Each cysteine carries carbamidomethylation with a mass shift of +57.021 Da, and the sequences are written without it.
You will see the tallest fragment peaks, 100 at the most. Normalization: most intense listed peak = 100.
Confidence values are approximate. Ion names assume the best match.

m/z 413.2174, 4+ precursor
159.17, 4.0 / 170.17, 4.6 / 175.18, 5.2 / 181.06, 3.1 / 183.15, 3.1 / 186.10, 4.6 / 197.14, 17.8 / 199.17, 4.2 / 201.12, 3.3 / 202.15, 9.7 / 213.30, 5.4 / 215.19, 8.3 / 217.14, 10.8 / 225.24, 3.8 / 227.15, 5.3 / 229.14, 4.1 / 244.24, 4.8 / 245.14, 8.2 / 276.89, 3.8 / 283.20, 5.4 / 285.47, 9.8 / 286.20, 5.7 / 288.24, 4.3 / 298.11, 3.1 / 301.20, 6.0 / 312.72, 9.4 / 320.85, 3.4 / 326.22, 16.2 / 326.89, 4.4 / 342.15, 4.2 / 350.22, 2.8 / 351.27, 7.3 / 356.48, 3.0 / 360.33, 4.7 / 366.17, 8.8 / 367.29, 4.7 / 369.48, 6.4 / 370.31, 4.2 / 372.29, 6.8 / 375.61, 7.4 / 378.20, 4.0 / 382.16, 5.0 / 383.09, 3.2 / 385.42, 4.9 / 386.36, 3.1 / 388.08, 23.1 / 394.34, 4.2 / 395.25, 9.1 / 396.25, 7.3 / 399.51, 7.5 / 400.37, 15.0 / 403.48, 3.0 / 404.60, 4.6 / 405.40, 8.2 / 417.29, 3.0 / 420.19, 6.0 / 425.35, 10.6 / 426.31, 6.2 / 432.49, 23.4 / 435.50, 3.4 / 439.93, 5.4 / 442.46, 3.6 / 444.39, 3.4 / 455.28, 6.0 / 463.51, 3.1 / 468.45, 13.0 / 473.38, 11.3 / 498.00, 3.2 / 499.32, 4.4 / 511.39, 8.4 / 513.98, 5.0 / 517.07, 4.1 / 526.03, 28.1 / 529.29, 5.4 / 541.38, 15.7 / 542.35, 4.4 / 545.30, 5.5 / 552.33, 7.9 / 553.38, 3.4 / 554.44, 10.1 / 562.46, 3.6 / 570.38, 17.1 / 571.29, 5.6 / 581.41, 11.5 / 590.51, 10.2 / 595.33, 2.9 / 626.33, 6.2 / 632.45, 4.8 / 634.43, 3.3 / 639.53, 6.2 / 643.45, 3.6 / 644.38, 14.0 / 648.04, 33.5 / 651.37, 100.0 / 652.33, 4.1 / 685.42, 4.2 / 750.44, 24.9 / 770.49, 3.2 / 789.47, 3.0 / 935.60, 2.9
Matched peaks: {"175.18": "y1", "215.19": "a2", "288.24": "y2", "312.72": "y8^3+", "326.22": "y5^2+", "425.35": "y3", "432.49": "y11^3+", "468.45": "y8^2+", "526.03": "y9^2+", "554.44": "y4", "581.41": "y10-18^2+", "590.51": "y10^2+", "648.04": "y11^2+", "651.37": "y5", "652.33": "y5 isotope", "750.44": "y6", "935.60": "y8"}
Putative peptide: ELIDEDGKVPEHLR
Certainty: 99%
Not ruled out: -
Theoretical neutral mass: 1648.8420 Da; Matched intensity: 39%; Cleavages seen: 10 of 13; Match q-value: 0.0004; Measured neutral mass: 1648.840 Da

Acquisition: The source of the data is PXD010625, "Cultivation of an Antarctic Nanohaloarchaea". Experimental condition: run type: fraction series; organism: Candidatus Nanohaloarchaeum antarcticus with Halorubrum lacusprofundi (enrichment co-culture); material: cells (whole cell protein extract); extract: SDS-PAGE gel slice, in-gel trypsin digest; fraction: gel slice 95-175 kDa. The digest was prepared with trypsin. The data come from Orbitrap Fusion Lumos. Expect fragment mass errors of up to 0.5 m/z.